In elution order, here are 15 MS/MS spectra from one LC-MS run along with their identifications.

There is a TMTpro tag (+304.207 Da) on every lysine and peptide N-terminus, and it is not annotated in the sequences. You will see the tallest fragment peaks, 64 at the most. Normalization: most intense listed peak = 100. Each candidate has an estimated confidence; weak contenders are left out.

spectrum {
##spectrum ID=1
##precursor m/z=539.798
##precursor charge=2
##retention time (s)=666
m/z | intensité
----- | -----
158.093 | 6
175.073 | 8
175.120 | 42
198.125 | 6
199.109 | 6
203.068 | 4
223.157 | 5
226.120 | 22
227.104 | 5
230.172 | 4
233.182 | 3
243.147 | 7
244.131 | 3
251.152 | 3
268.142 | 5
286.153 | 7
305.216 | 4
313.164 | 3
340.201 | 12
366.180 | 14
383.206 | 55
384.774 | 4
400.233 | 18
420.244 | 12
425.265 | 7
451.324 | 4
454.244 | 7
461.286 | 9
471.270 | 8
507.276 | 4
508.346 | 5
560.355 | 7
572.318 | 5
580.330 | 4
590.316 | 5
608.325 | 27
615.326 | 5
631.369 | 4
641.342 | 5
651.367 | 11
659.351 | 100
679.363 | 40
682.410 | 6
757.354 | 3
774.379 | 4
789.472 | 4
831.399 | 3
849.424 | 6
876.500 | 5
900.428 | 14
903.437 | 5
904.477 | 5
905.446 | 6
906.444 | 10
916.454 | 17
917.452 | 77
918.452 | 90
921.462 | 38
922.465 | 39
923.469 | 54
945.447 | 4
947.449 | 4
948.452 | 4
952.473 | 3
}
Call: DSTAPQR
P(correct): 0.99
Alternatives: none
Modifications: only the fixed ones
Elemental formula: C38[13C]7H76N12[15N]2O16
Bond coverage: 5 of 6
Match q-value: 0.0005
Order not fixed by the main ion series: P5-Q6
Assignments:
* 175.120 = y1
* 400.233 = y3
* 471.270 = y4
* 572.318 = y5
* 659.351 = y6
* 420.244 = b1
* 507.276 = b2
* 608.325 = b3
* 679.363 = b4
* 904.477 = b6
* 158.093 = y1-NH3
* 286.153 = y2-NH3
* 383.206 = y3-NH3
* 454.244 = y4-NH3
* 641.342 = y6-H2O
* 590.316 = b3-H2O
* 580.330 = a3
* 651.367 = a4
* 305.216 = whole tag

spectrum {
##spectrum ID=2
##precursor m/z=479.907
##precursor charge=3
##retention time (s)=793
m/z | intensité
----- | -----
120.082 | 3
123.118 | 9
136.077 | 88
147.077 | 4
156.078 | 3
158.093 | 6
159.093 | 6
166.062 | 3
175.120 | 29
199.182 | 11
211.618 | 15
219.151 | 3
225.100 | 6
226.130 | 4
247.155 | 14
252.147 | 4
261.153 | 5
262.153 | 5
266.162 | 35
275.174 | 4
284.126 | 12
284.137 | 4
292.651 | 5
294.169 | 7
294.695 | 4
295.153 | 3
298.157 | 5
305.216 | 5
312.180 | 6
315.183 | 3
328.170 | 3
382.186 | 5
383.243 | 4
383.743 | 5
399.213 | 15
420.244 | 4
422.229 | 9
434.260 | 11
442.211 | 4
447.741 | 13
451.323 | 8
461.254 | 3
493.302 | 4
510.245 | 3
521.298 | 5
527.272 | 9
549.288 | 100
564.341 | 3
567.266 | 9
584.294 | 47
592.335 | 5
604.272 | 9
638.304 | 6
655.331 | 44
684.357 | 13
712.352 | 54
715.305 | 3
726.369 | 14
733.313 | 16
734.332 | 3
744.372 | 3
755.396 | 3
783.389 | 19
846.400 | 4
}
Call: EDYAAGQSHR
P(correct): 0.90
Alternatives: none
Modifications: only the fixed ones
Elemental formula: C54[13C]7H93N17[15N]2O21
Bond coverage: 9 of 9
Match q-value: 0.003
Order not fixed by the main ion series: none
Assignments:
* 175.120 = y1
* 312.180 = y2
* 399.213 = y3
* 527.272 = y4
* 584.294 = y5
* 292.651 = y5^2
* 655.331 = y6
* 328.170 = y6^2
* 726.369 = y7
* 434.260 = b1
* 549.288 = b2
* 712.352 = b3
* 783.389 = b4
* 158.093 = y1-NH3
* 294.169 = y2-H2O
* 295.153 = y2-NH3
* 382.186 = y3-NH3
* 510.245 = y4-NH3
* 567.266 = y5-NH3
* 284.137 = y5-NH3^2
* 638.304 = y6-NH3
* 521.298 = a2
* 684.357 = a3
* 755.396 = a4
* 225.100 = int SH
* 136.077 = imm(Y)
* 305.216 = whole tag

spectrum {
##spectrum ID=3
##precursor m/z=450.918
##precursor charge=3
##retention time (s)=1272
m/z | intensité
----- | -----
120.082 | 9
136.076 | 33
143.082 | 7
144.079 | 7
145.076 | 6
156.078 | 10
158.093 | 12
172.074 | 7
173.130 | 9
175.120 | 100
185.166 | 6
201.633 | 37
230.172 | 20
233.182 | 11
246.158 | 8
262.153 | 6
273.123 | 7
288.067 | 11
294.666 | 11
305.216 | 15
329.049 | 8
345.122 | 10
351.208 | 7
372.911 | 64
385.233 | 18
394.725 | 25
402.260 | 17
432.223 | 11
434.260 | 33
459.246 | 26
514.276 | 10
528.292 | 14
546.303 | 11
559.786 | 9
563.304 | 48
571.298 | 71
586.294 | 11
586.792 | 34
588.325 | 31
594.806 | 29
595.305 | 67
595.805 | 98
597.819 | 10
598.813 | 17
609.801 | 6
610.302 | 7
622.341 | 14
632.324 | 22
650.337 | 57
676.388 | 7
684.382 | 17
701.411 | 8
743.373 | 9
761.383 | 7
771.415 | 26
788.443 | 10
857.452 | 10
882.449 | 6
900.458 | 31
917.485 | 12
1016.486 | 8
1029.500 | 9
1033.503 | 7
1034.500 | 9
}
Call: EESLGEARR
P(correct): 0.99
Alternatives: none
Modifications: only the fixed ones
Elemental formula: C49[13C]7H96N16[15N]2O20
Bond coverage: 6 of 8
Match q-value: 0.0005
Order not fixed by the main ion series: G5-E6, A7-R8
Assignments:
* 175.120 = y1
* 402.260 = y3
* 201.633 = y3^2
* 588.325 = y5
* 294.666 = y5^2
* 701.411 = y6
* 351.208 = y6^2
* 788.443 = y7
* 394.725 = y7^2
* 917.485 = y8
* 459.246 = y8^2
* 434.260 = b1
* 563.304 = b2
* 650.337 = b3
* 158.093 = y1-NH3
* 385.233 = y3-NH3
* 514.276 = y4-NH3
* 571.298 = y5-NH3
* 684.382 = y6-NH3
* 771.415 = y7-NH3
* 900.458 = y8-NH3
* 632.324 = b3-H2O
* 622.341 = a3
* 305.216 = whole tag

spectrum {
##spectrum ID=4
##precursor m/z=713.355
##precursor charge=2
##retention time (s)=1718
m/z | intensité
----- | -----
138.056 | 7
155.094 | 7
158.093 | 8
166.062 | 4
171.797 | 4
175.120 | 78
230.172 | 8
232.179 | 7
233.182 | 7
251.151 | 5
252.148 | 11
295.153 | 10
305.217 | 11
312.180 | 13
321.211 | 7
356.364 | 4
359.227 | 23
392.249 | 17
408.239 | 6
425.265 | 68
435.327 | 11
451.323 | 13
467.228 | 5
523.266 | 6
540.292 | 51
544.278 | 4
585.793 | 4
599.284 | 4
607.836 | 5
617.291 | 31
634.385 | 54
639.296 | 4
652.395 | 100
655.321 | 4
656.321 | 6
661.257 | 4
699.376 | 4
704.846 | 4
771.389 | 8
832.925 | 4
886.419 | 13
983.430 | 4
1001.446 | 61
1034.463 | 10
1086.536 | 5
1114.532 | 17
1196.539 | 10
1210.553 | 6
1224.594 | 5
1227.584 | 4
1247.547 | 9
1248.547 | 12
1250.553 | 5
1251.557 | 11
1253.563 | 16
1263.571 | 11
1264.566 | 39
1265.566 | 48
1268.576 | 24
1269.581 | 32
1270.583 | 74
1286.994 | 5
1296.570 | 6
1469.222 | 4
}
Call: SYSEDDIHR
P(correct): 0.99
Alternatives: none
Modifications: only the fixed ones
Elemental formula: C54[13C]7H93N15[15N]2O22
Bond coverage: 6 of 8
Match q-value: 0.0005
Order not fixed by the main ion series: Y2-E4
Assignments:
* 175.120 = y1
* 312.180 = y2
* 425.265 = y3
* 540.292 = y4
* 655.321 = y5
* 1034.463 = y8
* 392.249 = b1
* 771.389 = b4
* 886.419 = b5
* 1001.446 = b6
* 1114.532 = b7
* 158.093 = y1-NH3
* 295.153 = y2-NH3
* 408.239 = y3-NH3
* 523.266 = y4-NH3
* 983.430 = b6-H2O
* 617.291 = b8-H2O^2
* 1086.536 = a7
* 704.846 = prec-NH3^2
* 305.217 = whole tag

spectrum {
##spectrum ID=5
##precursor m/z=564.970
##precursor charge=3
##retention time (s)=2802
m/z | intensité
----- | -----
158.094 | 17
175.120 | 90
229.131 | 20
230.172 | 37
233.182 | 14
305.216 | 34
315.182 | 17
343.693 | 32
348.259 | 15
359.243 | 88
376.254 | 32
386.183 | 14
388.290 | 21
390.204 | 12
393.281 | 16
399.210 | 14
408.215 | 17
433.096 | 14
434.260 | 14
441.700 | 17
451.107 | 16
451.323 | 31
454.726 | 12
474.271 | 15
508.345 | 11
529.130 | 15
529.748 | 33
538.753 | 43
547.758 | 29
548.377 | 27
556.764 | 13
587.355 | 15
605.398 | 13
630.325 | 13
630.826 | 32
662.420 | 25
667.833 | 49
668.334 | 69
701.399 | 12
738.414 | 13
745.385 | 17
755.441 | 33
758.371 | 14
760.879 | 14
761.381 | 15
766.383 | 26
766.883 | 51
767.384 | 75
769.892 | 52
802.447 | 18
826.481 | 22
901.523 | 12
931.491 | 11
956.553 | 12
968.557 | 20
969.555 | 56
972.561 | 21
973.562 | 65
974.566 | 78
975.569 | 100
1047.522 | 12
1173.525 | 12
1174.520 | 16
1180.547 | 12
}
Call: EGRDETNLDLAR
P(correct): 0.99
Alternatives: none
Modifications: only the fixed ones
Elemental formula: C63[13C]7H118N20[15N]2O26
Bond coverage: 8 of 11
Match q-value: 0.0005
Order not fixed by the main ion series: G2-D4, L10-A11
Assignments:
* 175.120 = y1
* 359.243 = y3
* 474.271 = y4
* 587.355 = y5
* 701.399 = y6
* 802.447 = y7
* 931.491 = y8
* 630.325 = y11^2
* 434.260 = b1
* 667.833 = b9^2
* 158.094 = y1-NH3
* 229.131 = y2-NH3
* 745.385 = b4-NH3
* 305.216 = whole tag
* 668.334 = b9^2 M+1

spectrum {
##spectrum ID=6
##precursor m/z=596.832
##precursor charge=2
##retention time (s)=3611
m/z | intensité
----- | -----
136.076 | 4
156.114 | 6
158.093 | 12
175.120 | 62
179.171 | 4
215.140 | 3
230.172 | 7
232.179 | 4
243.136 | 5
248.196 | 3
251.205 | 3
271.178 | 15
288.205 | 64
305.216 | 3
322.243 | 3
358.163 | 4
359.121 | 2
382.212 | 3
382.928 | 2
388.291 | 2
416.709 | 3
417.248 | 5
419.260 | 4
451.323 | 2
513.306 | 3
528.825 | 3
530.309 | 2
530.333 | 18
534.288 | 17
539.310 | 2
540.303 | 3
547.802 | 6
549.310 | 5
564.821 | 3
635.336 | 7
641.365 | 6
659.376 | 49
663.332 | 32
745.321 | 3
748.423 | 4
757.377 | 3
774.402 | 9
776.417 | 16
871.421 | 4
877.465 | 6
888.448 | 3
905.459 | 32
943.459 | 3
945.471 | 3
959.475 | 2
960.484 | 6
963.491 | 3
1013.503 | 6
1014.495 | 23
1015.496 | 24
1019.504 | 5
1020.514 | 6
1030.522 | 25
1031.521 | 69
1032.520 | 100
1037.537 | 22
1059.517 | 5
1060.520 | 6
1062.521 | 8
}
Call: NDELELR
P(correct): 0.99
Alternatives: none
Modifications: only the fixed ones
Elemental formula: C44[13C]7H86N12[15N]2O18
Bond coverage: 6 of 6
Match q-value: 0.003
Order not fixed by the main ion series: none
Assignments:
* 175.120 = y1
* 288.205 = y2
* 417.248 = y3
* 530.333 = y4
* 659.376 = y5
* 774.402 = y6
* 419.260 = b1
* 534.288 = b2
* 663.332 = b3
* 776.417 = b4
* 905.459 = b5
* 158.093 = y1-NH3
* 271.178 = y2-NH3
* 513.306 = y4-NH3
* 641.365 = y5-H2O
* 757.377 = y6-NH3
* 635.336 = a3
* 748.423 = a4
* 877.465 = a5
* 215.140 = int EL-CO
* 243.136 = int EL
* 358.163 = int DEL
* 305.216 = whole tag

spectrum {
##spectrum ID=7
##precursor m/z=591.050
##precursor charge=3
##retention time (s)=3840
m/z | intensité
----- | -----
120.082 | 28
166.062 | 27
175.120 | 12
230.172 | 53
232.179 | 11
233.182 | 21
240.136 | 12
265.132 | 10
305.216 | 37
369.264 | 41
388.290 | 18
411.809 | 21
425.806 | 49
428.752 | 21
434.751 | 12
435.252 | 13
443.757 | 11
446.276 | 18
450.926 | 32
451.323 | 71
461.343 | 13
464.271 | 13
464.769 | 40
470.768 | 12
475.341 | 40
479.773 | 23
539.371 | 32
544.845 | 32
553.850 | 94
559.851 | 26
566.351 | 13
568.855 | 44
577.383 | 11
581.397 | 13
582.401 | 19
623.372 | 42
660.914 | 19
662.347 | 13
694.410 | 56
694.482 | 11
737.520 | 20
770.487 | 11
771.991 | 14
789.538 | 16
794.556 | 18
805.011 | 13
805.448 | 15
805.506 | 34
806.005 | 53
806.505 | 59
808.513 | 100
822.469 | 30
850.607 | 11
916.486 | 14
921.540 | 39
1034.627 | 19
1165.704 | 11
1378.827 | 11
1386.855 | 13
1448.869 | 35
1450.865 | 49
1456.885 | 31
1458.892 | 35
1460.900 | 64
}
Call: KIVQAGDK
P(correct): 0.99
Alternatives: none
Modifications: only the fixed ones
Elemental formula: C61[13C]21H142N14[15N]6O21
Bond coverage: 7 of 7
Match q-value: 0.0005
Order not fixed by the main ion series: none
Assignments:
* 451.323 = y1
* 566.351 = y2
* 623.372 = y3
* 694.410 = y4
* 822.469 = y5
* 921.540 = y6
* 1034.627 = y7
* 737.520 = b1
* 369.264 = b1^2
* 850.607 = b2
* 425.806 = b2^2
* 475.341 = b3^2
* 539.371 = b4^2
* 660.914 = b7^2
* 805.448 = y5-NH3
* 305.216 = whole tag

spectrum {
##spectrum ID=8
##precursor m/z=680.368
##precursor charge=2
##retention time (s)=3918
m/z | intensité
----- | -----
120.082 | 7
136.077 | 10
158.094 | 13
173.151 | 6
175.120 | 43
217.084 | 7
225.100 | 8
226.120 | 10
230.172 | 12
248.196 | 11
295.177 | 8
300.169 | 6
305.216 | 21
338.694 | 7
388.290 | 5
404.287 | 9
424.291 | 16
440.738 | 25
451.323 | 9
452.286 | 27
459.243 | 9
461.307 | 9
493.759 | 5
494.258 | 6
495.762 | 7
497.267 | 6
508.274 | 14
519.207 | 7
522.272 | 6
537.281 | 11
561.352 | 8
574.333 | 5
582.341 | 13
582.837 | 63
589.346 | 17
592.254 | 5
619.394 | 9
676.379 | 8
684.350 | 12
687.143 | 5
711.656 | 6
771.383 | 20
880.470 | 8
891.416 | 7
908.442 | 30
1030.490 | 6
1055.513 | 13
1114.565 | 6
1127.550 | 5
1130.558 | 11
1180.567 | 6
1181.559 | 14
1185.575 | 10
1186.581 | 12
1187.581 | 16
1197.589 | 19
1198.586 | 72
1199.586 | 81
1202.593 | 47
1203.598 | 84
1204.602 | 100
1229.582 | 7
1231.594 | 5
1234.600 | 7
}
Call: FHSFGYAAR
P(correct): 0.99
Alternatives: none
Modifications: only the fixed ones
Elemental formula: C58[13C]7H91N15[15N]2O15
Bond coverage: 8 of 8
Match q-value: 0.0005
Order not fixed by the main ion series: none
Assignments:
* 175.120 = y1
* 537.281 = y5
* 684.350 = y6
* 771.383 = y7
* 908.442 = y8
* 452.286 = b1
* 589.346 = b2
* 676.379 = b3
* 880.470 = b5
* 440.738 = b5^2
* 522.272 = b6^2
* 1114.565 = b7
* 158.094 = y1-NH3
* 300.169 = y3-NH3
* 891.416 = y8-NH3
* 424.291 = a1
* 561.352 = a2
* 120.082 = imm(F)
* 136.077 = imm(Y)
* 305.216 = whole tag

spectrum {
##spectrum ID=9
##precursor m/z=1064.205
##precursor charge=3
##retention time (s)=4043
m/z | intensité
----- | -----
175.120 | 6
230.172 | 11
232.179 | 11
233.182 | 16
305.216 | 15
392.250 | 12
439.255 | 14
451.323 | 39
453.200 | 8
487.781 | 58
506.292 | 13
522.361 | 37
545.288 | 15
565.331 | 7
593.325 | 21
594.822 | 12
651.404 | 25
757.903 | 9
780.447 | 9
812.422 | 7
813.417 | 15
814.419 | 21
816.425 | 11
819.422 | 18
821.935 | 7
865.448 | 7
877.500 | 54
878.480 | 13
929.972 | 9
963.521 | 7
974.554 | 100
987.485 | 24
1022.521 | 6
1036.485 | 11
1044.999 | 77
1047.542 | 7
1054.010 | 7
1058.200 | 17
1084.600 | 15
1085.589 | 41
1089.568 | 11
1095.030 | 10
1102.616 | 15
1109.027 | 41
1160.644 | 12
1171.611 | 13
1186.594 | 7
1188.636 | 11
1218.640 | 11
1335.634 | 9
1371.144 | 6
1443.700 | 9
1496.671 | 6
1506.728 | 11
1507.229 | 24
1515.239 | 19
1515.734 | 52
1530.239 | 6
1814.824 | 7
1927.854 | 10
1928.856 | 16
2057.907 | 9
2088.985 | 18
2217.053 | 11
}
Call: SNSPENRVPTQQSEDDQPPEEAK
P(correct): 0.99
Alternatives: none
Modifications: only the fixed ones
Elemental formula: C120[13C]14H214N34[15N]4O51
Bond coverage: 18 of 22
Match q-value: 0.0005
Order not fixed by the main ion series: P4-E5, N6-R7, P9-Q11
Assignments:
* 451.323 = y1
* 522.361 = y2
* 651.404 = y3
* 780.447 = y4
* 877.500 = y5
* 439.255 = y5^2
* 974.554 = y6
* 487.781 = y6^2
* 1102.616 = y7
* 1186.594 = y18^2
* 392.250 = b1
* 506.292 = b2
* 593.325 = b3
* 819.422 = b5
* 1089.568 = b7
* 545.288 = b7^2
* 1188.636 = b8
* 594.822 = b8^2
* 757.903 = b11^2
* 821.935 = b12^2
* 865.448 = b13^2
* 929.972 = b14^2
* 987.485 = b15^2
* 2088.985 = b16
* 1044.999 = b16^2
* 2217.053 = b17
* 1109.027 = b17^2
* 1084.600 = y7-H2O
* 1085.589 = y7-NH3
* 1443.700 = y10-H2O
* 1171.611 = b8-NH3
* 813.417 = b12-NH3^2
* 1036.485 = b16-NH3^2
* 565.331 = a3
* 1160.644 = a8
* 1058.200 = prec-H2O^3
* 453.200 = int PPEE
* 305.216 = whole tag

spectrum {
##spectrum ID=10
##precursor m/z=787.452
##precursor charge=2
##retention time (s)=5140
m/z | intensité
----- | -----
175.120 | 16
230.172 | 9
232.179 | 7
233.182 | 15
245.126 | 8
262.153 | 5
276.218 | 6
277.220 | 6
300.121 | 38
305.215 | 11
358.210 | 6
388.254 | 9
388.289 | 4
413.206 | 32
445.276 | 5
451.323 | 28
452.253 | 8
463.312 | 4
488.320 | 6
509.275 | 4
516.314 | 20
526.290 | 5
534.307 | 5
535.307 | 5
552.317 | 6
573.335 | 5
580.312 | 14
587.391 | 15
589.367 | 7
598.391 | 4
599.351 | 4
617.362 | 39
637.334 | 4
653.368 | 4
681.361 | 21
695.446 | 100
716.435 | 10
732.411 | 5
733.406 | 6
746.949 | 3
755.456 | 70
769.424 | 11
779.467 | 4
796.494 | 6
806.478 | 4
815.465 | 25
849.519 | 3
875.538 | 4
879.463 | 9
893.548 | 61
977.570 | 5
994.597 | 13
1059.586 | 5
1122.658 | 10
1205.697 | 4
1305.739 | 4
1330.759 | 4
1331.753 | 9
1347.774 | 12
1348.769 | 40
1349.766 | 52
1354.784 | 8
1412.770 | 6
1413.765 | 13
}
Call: M[+15.9949]GATPTPFK
P(correct): 0.99
Alternatives: none
Modifications: oxidation on M1
Elemental formula: C59[13C]14H118N12[15N]4O19S
Bond coverage: 8 of 8
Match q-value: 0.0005
Order not fixed by the main ion series: none
Assignments:
* 451.323 = y1
* 598.391 = y2
* 695.446 = y3
* 796.494 = y4
* 893.548 = y5
* 994.597 = y6
* 1122.658 = y8
* 452.253 = b1
* 509.275 = b2
* 580.312 = b3
* 681.361 = b4
* 879.463 = b6
* 779.467 = y4-NH3
* 875.538 = y5-H2O
* 977.570 = y6-NH3
* 445.276 = b2-CH4SO
* 516.314 = b3-CH4SO
* 617.362 = b4-CH4SO
* 815.465 = b6-CH4SO
* 1059.586 = b8-CH4SO
* 552.317 = a3
* 653.368 = a4
* 755.456 = prec-CH4SO^2
* 305.215 = whole tag

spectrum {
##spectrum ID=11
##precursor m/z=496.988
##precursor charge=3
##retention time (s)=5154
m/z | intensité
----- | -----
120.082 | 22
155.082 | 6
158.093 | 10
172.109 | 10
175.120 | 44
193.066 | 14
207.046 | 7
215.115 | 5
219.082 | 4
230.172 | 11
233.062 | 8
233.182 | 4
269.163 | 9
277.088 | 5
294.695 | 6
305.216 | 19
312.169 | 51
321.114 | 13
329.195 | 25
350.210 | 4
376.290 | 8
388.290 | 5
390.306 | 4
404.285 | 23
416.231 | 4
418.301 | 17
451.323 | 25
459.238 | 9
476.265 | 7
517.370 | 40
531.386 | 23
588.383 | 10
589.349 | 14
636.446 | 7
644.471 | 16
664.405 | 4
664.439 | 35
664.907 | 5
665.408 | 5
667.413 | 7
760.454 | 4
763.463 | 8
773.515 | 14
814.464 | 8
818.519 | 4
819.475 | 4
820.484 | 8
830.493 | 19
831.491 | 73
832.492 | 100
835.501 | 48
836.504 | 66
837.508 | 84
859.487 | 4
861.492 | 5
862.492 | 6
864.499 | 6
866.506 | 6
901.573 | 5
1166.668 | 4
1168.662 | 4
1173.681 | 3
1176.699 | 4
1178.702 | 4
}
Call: LLLEQHK
P(correct): 0.90
Alternatives: none
Modifications: only the fixed ones
Elemental formula: C56[13C]14H119N13[15N]4O17
Bond coverage: 6 of 6
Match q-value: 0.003
Order not fixed by the main ion series: none
Assignments:
* 451.323 = y1
* 588.383 = y2
* 294.695 = y2^2
* 418.301 = b1
* 531.386 = b2
* 644.471 = b3
* 773.515 = b4
* 901.573 = b5
* 350.210 = y3-NH3^2
* 390.306 = a1
* 305.216 = whole tag

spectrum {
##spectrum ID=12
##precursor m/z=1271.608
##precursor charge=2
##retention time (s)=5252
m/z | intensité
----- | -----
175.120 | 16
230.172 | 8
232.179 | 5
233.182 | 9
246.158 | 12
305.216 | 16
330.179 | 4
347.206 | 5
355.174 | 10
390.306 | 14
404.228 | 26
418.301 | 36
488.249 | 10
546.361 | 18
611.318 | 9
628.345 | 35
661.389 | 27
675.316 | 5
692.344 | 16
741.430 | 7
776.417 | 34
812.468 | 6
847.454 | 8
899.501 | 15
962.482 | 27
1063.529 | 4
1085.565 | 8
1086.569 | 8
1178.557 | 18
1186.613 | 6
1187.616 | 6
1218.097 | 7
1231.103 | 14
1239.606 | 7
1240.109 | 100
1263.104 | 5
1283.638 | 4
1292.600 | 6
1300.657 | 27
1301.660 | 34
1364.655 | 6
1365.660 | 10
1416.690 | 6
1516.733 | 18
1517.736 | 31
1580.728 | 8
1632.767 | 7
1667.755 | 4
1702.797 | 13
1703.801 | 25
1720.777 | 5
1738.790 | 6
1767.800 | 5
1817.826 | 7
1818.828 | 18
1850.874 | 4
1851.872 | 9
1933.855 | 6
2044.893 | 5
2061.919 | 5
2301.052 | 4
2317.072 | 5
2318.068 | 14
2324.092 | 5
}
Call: LQDDADTDNTGESALPTM[+15.9949]TAR
P(correct): 0.99
Alternatives: none
Modifications: oxidation on M18
Elemental formula: C96[13C]7H169N27[15N]2O43S
Bond coverage: 13 of 20
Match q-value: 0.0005
Order not fixed by the main ion series: T10-L15, P16-M18
Assignments:
* 175.120 = y1
* 246.158 = y2
* 347.206 = y3
* 692.344 = y6
* 1364.655 = y13
* 1580.728 = y15
* 418.301 = b1
* 546.361 = b2
* 661.389 = b3
* 776.417 = b4
* 847.454 = b5
* 962.482 = b6
* 1063.529 = b7
* 1178.557 = b8
* 1292.600 = b9
* 1850.874 = b15
* 330.179 = y3-NH3
* 628.345 = y6-CH4SO
* 675.316 = y6-NH3
* 741.430 = y7-CH4SO
* 812.468 = y8-CH4SO
* 899.501 = y9-CH4SO
* 1085.565 = y11-CH4SO
* 1186.613 = y12-CH4SO
* 1300.657 = y13-CH4SO
* 1516.733 = y15-CH4SO
* 1702.797 = y17-CH4SO
* 1817.826 = y18-CH4SO
* 390.306 = a1
* 1239.606 = prec-CH4SO^2
* 1263.104 = prec-NH3^2
* 305.216 = whole tag
* 1086.569 = y11-CH4SO M+1
* 1187.616 = y12-CH4SO M+1
* 1301.660 = y13-CH4SO M+1
* 1517.736 = y15-CH4SO M+1
* 1703.801 = y17-CH4SO M+1
* 1851.872 = b15 M+1

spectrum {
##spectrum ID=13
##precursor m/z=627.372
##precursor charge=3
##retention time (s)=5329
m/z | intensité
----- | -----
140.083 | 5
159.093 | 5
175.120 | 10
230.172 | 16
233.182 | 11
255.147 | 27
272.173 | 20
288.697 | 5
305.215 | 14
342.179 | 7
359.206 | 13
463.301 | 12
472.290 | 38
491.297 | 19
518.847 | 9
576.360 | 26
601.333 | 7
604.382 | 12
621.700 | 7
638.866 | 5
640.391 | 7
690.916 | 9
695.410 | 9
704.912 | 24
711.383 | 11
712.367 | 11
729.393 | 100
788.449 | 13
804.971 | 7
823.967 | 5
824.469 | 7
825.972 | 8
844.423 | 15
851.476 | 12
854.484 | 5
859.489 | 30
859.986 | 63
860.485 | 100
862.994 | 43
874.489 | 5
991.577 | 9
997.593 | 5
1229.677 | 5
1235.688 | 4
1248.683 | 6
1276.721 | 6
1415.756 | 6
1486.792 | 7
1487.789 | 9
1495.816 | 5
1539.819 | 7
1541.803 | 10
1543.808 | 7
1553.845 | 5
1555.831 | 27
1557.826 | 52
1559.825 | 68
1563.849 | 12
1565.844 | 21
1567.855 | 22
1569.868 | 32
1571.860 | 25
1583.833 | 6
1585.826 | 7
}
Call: WLKDQELSPR
P(correct): 0.99
Alternatives: none
Modifications: only the fixed ones
Elemental formula: C73[13C]14H140N18[15N]4O23
Bond coverage: 9 of 9
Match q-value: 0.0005
Order not fixed by the main ion series: none
Assignments:
* 175.120 = y1
* 272.173 = y2
* 359.206 = y3
* 472.290 = y4
* 601.333 = y5
* 729.393 = y6
* 844.423 = y7
* 1276.721 = y8
* 638.866 = y8^2
* 695.410 = y9^2
* 491.297 = b1
* 604.382 = b2
* 518.847 = b3^2
* 576.360 = b4^2
* 640.391 = b5^2
* 704.912 = b6^2
* 804.971 = b8^2
* 255.147 = y2-NH3
* 342.179 = y3-NH3
* 711.383 = y6-H2O
* 712.367 = y6-NH3
* 463.301 = a1
* 621.700 = prec-NH3^3
* 159.093 = imm(W)
* 305.215 = whole tag

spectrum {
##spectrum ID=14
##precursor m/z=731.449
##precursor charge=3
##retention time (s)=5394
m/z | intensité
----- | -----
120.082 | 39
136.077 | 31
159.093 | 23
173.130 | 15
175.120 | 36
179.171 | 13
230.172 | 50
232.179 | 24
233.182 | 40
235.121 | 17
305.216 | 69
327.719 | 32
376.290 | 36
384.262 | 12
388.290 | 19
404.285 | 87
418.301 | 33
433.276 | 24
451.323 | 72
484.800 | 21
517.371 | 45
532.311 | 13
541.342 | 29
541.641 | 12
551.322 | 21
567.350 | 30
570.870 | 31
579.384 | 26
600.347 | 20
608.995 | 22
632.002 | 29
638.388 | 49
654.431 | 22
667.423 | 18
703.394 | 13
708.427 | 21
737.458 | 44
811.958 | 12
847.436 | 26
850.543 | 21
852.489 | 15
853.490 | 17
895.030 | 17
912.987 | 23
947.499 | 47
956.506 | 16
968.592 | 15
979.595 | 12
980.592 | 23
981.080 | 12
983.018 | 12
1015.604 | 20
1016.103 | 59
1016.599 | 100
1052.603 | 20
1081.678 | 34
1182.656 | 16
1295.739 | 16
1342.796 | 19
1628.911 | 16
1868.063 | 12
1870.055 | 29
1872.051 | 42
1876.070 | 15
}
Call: VYAVLSDKEQK
P(correct): 0.99
Alternatives: none
Modifications: only the fixed ones
Elemental formula: C81[13C]21H169N17[15N]6O28
Bond coverage: 9 of 10
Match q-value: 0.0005
Order not fixed by the main ion series: S6-D7
Assignments:
* 451.323 = y1
* 579.384 = y2
* 708.427 = y3
* 570.870 = y4^2
* 1342.796 = y6
* 895.030 = y10^2
* 404.285 = b1
* 567.350 = b2
* 638.388 = b3
* 737.458 = b4
* 850.543 = b5
* 1052.603 = b7
* 376.290 = a1
* 136.077 = imm(Y)
* 305.216 = whole tag

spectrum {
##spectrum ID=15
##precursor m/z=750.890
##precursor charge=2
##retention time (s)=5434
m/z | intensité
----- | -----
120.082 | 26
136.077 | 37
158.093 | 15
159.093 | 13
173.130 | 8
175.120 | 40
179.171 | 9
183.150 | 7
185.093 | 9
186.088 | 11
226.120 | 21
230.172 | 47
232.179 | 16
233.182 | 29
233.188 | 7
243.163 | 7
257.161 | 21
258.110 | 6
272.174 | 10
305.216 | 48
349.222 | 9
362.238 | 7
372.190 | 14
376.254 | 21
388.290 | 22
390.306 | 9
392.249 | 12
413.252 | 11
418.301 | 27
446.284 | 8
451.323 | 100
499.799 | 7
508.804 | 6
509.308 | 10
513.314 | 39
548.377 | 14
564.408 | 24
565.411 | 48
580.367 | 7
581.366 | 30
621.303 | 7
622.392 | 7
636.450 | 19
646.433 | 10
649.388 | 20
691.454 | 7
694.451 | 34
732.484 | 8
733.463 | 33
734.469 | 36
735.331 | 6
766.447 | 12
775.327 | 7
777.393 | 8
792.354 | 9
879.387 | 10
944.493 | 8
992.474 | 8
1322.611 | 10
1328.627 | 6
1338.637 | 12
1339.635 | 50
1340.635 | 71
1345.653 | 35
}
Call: GFLSGPMGSGMR
P(correct): 0.90
Alternatives: none
Modifications: only the fixed ones
Elemental formula: C58[13C]7H106N16[15N]2O18S2
Bond coverage: 6 of 11
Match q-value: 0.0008
Order not fixed by the main ion series: P6-M11
Assignments:
* 175.120 = y1
* 735.331 = y7
* 792.354 = y8
* 879.387 = y9
* 992.474 = y10
* 362.238 = b1
* 509.308 = b2
* 622.392 = b3
* 766.447 = b5
* 158.093 = y1-NH3
* 775.327 = y8-NH3
* 120.082 = imm(F)
* 305.216 = whole tag

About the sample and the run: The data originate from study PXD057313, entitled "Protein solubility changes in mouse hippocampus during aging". This one is from Mus musculus. The study examines how protein solubility changes in the mouse hippocampus during aging, profiling soluble and insoluble protein fractions. Samples from different ages and fractions were labelled with 18-plex TMT, pooled, and fractionated by basic pH reverse phase chromatography, so each run holds all conditions. The sample: run type: fraction series; material: hippocampus; fraction: 15. The protein sample was treated with trypsin for digestion. Fragmentation: HCD; instrument: Orbitrap Exploris 480.